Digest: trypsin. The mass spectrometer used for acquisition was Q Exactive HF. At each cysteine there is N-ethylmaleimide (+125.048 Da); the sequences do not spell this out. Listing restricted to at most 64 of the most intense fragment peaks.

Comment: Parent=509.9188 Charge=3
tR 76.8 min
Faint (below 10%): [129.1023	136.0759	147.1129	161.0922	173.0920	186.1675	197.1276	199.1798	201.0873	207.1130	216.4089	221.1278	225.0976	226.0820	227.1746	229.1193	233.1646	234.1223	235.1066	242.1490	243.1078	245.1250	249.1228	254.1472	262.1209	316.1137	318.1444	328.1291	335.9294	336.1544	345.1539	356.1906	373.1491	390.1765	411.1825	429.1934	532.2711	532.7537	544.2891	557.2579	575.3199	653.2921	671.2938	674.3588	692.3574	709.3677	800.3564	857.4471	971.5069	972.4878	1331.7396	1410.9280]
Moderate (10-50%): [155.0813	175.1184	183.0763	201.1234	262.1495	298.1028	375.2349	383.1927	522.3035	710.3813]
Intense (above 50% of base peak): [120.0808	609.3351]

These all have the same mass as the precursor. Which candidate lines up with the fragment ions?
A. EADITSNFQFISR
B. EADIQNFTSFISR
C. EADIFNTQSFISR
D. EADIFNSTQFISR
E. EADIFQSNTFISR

Option B: EADIQNFTSFISR.

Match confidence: confident
Annotation: 175.1184 -> y1+ | 262.1495 -> y2+ | 375.2349 -> y3+ | 522.3035 -> y4+ | 609.3351 -> y5+ | 710.3813 -> y6+ | 857.4471 -> y7+ | 971.5069 -> y8+ | 201.0873 -> b2+ | 316.1137 -> b3+ | 429.1934 -> b4+ | 557.2579 -> b5+ | 671.2938 -> b6+ | 245.1250 -> y2-NH3+ | 183.0763 -> b2-H2O+ | 298.1028 -> b3-H2O+ | 411.1825 -> b4-H2O+ | 653.2921 -> b6-H2O+ | 800.3564 -> b7-H2O+ | 173.0920 -> a2+ | 201.1234 -> internal IS | 207.1130 -> internal SF-CO | 221.1278 -> internal FT-CO | 229.1193 -> internal DI | 234.1223 -> internal NF-CO | 235.1066 -> internal SF | 242.1490 -> internal IQ | 243.1078 -> internal QN | 249.1228 -> internal FT | 262.1209 -> internal NF | 318.1444 -> internal FTS-H2O | 336.1544 -> internal FTS | 356.1906 -> internal IQN | 390.1765 -> internal QNF | 120.0808 -> imm(F)